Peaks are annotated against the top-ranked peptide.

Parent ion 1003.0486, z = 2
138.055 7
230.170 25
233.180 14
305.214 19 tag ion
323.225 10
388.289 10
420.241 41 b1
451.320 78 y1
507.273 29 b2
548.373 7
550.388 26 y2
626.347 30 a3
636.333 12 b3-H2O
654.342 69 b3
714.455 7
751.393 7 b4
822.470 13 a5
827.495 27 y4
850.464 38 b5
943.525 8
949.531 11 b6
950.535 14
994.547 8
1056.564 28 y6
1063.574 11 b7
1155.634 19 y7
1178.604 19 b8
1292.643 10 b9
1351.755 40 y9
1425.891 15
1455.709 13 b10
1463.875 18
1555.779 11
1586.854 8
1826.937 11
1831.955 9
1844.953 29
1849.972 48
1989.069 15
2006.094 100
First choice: (+304.21)-DSFPVVNDNYVK(+304.21)
How sure: 0.99
PTMs: a TMTpro tag on the N-terminus and a TMTpro tag on K12; Calculated mass: 2004.0813 Da; Error: +0.7 ppm; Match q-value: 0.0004; Protein: Quinone oxidoreductase-like protein 1 isoform X1 (CRYZL1, A0A9F2QWJ0); Location: 22-33; Taxon: Python bivittatus; Neutral mass: 2004.083 Da; Stretches of unproven order: none

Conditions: The sample derives from Python bivittatus. The proteins had been digested by trypsin. Spectra from Q Exactive HF-X. Note that fragments of known charge are reported as if singly charged.